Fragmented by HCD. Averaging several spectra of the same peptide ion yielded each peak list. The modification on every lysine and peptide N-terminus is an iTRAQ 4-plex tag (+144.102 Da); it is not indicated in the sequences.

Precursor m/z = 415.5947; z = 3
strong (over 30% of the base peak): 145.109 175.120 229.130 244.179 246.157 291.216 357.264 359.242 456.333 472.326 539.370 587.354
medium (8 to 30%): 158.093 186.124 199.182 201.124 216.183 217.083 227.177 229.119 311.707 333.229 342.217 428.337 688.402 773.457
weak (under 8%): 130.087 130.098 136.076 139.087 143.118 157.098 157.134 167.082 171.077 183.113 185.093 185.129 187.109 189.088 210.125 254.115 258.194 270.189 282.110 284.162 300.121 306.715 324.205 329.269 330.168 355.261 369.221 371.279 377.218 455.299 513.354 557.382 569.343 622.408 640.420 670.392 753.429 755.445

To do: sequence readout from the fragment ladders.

The precursor's neutral mass is 1243.762 Da, given m/z 415.5947 and charge 3+.

y ladder as read from the C-terminus, with water plus a proton (19.018) as the base:
y1 175.120: +156.102 = R
y2 246.157: +71.037 = A
y3 359.242: +113.085 = L/I
y4 472.326: +113.084 = L/I
y5 587.354: +115.028 = D
y6 688.402: +101.048 = T
Step from the final y ion to the whole peptide (MH+): 556.37 = residues left unassigned

b ladder from the N-terminus, baseline proton = 1.007:
b1 244.179: +243.172 = V with the terminal +144.10
b2 357.264: +113.085 = L/I
b3 456.333: +99.069 = V
b4 557.382: +101.049 = T
b6 773.457: +216.075 = possibly C + L/I, or D + T, or E + S (order not shown)

We match the spectrum to VLVTTDLLAR, calculated mass 1243.762 Da. The mass differences alone cannot distinguish L from I.

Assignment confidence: 99%
Identified fragments: 145.109: intact tag, 157.134: internal LA-CO, 158.093: y1-NH3, 175.120: y1, 183.113: internal VT-H2O, 185.129: internal LA, 189.088: internal TD-CO, 199.182: internal LL-CO, 201.124: internal VT, 216.183: a1, 217.083: internal TD, 227.177: internal LL, 229.119: internal DL, 229.130: y2-NH3, 244.179: b1, 246.157: y2, 329.269: a2, 330.168: internal TDL, 342.217: y3-NH3, 357.264: b2, 359.242: y3, 428.337: a3, 455.299: y4-NH3, 456.333: b3, 472.326: y4, 539.370: b4-H2O, 557.382: b4, 569.343: y5-H2O, 587.354: y5, 640.420: b5-H2O, 670.392: y6-H2O, 688.402: y6, 755.445: b6-H2O, 773.457: b6